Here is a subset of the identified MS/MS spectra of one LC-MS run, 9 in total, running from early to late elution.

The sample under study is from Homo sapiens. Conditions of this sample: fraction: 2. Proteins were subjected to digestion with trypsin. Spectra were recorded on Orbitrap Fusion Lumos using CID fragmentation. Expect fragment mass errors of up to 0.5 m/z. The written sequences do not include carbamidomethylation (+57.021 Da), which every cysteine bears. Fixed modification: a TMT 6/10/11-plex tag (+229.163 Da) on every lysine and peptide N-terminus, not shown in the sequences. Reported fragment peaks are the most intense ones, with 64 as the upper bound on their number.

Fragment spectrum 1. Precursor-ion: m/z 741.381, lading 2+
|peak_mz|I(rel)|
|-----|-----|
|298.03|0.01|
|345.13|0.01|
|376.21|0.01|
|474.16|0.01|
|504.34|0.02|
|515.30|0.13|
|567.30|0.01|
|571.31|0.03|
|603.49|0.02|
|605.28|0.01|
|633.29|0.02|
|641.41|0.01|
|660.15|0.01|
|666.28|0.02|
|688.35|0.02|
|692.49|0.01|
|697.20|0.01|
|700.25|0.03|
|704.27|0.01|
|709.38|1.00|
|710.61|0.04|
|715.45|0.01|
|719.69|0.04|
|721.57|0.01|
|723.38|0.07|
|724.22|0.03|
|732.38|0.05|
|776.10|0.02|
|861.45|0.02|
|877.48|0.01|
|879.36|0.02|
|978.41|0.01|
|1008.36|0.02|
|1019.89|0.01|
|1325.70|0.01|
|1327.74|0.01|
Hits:
1. DEM[Oxidation]EEVQK	highly likely
Matched intensity: 4%
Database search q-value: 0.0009
Measured neutral mass: 1480.747 Da
Fragment annotation:
mz,ion
376.21,y1
504.34,y2
603.49,y3
879.36,b5
978.41,b6

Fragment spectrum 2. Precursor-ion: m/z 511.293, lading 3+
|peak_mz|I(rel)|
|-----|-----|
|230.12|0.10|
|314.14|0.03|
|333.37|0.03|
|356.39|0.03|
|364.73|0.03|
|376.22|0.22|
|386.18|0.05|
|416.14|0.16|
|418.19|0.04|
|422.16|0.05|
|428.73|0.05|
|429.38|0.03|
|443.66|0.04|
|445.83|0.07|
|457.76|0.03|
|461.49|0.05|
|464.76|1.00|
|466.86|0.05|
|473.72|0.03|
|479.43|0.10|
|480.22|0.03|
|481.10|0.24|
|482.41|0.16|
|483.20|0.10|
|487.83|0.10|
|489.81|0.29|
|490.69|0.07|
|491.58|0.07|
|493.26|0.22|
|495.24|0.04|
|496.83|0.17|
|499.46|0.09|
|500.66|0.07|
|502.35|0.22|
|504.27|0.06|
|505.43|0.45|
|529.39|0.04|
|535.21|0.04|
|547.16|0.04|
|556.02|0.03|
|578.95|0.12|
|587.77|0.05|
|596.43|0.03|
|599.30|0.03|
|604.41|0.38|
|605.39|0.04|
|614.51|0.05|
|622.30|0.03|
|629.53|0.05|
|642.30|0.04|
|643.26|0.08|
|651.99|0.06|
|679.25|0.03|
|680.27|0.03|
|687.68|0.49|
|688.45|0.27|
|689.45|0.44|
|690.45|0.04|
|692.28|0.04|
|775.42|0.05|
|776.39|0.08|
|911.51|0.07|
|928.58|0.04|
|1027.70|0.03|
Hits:
1. RLPCGDVEK	almost certain
Matched intensity: 37%
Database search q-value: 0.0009
Measured neutral mass: 1530.857 Da
Fragment annotation:
mz,ion
376.22,y1
505.43,y2
604.41,y3
776.39,y5
386.18,b1
499.46,b2
596.43,b3
928.58,b6
464.76,b6 2+
1027.70,b7
578.95,b8 2+
482.41,b2-NH3
605.39,y3 iso1

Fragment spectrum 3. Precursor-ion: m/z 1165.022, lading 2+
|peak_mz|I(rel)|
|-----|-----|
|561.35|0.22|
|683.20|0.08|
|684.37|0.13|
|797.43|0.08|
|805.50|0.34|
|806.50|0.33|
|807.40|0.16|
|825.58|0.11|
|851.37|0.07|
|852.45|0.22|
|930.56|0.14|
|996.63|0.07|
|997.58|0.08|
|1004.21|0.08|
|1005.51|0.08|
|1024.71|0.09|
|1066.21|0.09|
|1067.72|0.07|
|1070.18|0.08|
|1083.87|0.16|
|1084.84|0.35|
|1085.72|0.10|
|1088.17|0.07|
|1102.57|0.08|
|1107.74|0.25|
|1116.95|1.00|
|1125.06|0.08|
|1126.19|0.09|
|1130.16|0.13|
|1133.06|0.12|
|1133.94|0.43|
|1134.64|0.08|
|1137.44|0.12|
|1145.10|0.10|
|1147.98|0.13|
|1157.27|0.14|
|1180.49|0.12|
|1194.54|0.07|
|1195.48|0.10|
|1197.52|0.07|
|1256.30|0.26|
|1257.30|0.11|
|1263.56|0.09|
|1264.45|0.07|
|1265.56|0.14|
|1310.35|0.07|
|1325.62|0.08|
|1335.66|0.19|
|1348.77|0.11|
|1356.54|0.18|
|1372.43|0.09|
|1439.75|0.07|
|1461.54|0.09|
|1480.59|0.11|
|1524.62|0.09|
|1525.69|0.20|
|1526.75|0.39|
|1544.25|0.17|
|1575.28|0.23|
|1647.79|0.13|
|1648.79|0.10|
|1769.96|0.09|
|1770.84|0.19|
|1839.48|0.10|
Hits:
1. SEDEDSLEEAGSPAPGPCPR	highly likely
Matched intensity: 13%
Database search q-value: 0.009
Measured neutral mass: 2328.029 Da
Fragment annotation:
mz,ion
683.20,y6
851.37,y8
1195.48,y12
1524.62,y15
561.35,b3
805.50,b5
1005.51,b7
1134.64,b8
1263.56,b9
1264.45,b9 iso1

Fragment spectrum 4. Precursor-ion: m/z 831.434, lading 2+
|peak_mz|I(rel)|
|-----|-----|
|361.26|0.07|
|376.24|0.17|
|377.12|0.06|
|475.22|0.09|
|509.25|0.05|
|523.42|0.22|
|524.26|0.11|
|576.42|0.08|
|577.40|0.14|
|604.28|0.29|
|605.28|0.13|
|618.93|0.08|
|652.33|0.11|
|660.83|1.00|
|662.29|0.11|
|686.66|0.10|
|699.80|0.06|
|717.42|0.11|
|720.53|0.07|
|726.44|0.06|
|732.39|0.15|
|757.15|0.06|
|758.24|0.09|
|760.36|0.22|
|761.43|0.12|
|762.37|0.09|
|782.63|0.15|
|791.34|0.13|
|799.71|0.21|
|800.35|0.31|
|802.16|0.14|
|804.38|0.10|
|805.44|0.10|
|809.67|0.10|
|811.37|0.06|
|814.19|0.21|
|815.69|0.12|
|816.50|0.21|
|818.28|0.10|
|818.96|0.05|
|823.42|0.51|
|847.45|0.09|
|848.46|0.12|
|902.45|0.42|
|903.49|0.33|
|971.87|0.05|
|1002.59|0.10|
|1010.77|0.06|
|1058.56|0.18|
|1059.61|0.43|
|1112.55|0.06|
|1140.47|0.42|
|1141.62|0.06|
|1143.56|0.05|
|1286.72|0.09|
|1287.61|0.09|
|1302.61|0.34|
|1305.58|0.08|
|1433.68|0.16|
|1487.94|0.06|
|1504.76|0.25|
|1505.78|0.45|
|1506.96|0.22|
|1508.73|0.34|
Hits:
1. MNEGVSYEFK	almost certain
Matched intensity: 29%
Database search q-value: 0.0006
Measured neutral mass: 1660.853 Da
Fragment annotation:
mz,ion
376.24,y1
523.42,y2
652.33,y3
902.45,y5
1058.56,y7
361.26,b1
475.22,b2
604.28,b3
760.36,b5
847.45,b6
1286.72,b9
576.42,a3
732.39,a5
823.42,precursor-NH3 2+
377.12,y1 iso1
605.28,b3 iso1
761.43,b5 iso1
1287.61,b9 iso1

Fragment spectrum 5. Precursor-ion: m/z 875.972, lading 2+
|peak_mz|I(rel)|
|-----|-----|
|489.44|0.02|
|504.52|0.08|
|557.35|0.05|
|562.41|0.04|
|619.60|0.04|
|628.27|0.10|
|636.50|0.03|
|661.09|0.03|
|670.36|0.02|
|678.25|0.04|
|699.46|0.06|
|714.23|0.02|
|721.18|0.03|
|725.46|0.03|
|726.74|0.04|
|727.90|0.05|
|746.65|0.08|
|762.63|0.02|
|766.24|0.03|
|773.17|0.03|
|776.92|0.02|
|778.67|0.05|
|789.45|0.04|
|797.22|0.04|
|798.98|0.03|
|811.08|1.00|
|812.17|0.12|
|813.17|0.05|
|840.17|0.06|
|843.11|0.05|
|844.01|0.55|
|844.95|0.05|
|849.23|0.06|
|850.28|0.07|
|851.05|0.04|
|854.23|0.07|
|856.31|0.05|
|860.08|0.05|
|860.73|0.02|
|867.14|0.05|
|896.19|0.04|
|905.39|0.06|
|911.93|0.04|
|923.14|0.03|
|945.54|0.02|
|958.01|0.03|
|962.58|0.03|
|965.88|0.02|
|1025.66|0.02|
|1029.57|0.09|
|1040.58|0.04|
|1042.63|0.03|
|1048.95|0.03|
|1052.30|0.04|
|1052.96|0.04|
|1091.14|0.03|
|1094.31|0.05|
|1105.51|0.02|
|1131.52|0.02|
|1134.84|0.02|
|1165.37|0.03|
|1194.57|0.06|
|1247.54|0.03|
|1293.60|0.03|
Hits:
1. DLVAAFDNGDQK	highly likely
Matched intensity: 10%
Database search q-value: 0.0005
Measured neutral mass: 1749.929 Da
Fragment annotation:
mz,ion
905.39,y6
1194.57,y9
1293.60,y10
557.35,b3
628.27,b4
699.46,b5
1247.54,b10
1105.51,y8-H2O

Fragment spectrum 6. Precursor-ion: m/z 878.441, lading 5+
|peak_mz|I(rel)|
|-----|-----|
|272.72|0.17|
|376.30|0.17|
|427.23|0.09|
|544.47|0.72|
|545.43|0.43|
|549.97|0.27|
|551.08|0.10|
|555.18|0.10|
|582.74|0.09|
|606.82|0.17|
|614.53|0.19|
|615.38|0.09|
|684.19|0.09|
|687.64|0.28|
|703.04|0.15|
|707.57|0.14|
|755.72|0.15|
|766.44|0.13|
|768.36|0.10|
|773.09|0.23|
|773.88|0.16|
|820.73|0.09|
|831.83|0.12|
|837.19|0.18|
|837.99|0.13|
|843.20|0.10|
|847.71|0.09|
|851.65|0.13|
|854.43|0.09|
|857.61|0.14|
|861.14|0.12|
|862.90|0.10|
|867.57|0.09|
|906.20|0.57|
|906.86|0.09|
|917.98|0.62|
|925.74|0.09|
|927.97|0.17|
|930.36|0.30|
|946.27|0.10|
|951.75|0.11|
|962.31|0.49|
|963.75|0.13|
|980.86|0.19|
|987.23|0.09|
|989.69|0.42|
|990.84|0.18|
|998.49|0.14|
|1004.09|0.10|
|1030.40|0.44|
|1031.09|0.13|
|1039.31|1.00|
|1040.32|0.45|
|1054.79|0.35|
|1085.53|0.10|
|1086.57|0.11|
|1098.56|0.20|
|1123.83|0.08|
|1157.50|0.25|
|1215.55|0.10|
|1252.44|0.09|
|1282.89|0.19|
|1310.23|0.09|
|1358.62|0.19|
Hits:
1. TEEQKTEVEETAGSVPAEELVEMDAEPQEAEPAK	highly likely
Matched intensity: 30%
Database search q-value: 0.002
Measured neutral mass: 4387.169 Da
Fragment annotation:
mz,ion
376.30,y1
544.47,y3
272.72,y3 2+
1098.56,y8
549.97,y8 2+
614.53,y9 2+
707.57,y11 2+
773.09,y12 2+
946.27,b13 2+
989.69,b14 2+
1039.31,b15 2+
1252.44,b19 2+
1358.62,b21 2+

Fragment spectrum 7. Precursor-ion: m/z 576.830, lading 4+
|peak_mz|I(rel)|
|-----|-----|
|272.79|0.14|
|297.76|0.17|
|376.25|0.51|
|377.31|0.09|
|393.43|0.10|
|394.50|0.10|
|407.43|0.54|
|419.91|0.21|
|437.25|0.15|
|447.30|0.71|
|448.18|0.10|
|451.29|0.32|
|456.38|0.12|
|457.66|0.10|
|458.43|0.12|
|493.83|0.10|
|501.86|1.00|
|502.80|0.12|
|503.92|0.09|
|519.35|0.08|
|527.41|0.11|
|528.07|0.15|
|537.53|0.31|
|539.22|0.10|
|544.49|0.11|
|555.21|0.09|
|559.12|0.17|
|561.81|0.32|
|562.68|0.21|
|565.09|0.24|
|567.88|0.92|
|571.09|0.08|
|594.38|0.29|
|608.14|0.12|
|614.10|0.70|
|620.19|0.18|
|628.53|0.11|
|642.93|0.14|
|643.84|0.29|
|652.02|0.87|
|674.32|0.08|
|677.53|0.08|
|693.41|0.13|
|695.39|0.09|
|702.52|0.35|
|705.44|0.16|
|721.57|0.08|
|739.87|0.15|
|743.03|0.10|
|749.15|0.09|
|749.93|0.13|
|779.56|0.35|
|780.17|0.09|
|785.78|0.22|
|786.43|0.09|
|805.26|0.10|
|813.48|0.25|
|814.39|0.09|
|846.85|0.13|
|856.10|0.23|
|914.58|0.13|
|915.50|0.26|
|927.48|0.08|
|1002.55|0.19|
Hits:
1. FPSSGPVTPQPTALTFAK	almost certain
Matched intensity: 33%
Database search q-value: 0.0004
Measured neutral mass: 2303.291 Da
Fragment annotation:
mz,ion
376.25,y1
447.30,y2
594.38,y3
695.39,y4
652.02,y10 2+
702.52,y11 2+
705.44,b5
451.29,b7 2+
1002.55,b8
614.10,b10 2+
749.15,b13 2+
856.10,b15 2+
448.18,y2 iso1

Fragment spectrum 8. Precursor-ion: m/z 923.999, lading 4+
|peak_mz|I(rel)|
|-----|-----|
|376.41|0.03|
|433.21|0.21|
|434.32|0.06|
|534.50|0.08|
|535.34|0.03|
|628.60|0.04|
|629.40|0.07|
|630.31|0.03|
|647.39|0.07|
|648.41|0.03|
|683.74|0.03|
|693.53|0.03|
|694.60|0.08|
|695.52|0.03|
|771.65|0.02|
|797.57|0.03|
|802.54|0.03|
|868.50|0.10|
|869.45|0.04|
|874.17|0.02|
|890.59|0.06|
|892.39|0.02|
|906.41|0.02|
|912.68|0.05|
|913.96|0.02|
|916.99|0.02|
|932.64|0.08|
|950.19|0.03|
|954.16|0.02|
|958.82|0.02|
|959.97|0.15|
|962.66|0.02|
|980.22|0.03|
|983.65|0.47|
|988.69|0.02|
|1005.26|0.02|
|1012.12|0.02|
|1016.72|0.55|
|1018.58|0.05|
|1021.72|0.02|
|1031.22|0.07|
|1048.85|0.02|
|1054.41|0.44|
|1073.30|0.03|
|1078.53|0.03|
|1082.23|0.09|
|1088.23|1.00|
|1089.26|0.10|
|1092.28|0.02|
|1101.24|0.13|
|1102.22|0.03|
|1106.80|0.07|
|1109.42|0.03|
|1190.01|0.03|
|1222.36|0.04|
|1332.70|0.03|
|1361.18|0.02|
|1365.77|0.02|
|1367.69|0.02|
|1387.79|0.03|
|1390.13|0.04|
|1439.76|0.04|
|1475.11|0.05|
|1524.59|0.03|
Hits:
1. SIYFQPPSFYVSAQDLPHIENGGVAVLTGK	highly likely
Matched intensity: 15%
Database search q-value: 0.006
Measured neutral mass: 3691.967 Da
Fragment annotation:
mz,ion
376.41,y1
433.21,y2
534.50,y3
647.39,y4
868.50,b5
629.40,y4-H2O
434.32,y2 iso1
535.34,y3 iso1
630.31,y4-H2O iso1
648.41,y4 iso1
869.45,b5 iso1

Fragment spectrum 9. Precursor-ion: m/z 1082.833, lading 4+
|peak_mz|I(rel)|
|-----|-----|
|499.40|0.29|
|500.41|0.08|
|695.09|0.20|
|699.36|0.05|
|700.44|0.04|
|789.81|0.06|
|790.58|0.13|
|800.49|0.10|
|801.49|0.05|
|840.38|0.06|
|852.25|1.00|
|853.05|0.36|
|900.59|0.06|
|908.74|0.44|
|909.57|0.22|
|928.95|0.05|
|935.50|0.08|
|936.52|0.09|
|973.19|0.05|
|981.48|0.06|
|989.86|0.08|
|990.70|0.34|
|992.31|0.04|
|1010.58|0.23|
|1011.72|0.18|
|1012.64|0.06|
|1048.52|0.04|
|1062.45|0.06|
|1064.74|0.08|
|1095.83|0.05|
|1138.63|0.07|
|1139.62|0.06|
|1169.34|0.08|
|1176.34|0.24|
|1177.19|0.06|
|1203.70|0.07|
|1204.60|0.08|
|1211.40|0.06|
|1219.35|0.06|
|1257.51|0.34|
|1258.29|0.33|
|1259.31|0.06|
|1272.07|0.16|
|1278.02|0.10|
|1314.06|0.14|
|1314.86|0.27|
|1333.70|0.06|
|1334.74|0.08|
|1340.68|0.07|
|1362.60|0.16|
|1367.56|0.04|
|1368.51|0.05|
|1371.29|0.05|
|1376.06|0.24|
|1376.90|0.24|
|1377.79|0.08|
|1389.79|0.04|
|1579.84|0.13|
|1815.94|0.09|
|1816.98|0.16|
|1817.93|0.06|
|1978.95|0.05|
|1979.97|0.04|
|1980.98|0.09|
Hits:
1. AWQTATTTLNASNLIYPIFVTDVPDDIQPITSLPGVAR	highly likely
Matched intensity: 43%
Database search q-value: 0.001
Measured neutral mass: 4327.303 Da
Fragment annotation:
mz,ion
499.40,y5
800.49,y8
1010.58,y10
1138.63,y11
1257.51,y23 2+
1314.06,y24 2+
1203.70,b9
695.09,b11 2+
852.25,b14 2+
1815.94,b15
908.74,b15 2+
1978.95,b16
1376.06,b23 2+
500.41,y5 iso1
801.49,y8 iso1
1011.72,y10 iso1
1139.62,y11 iso1
1979.97,b16 iso1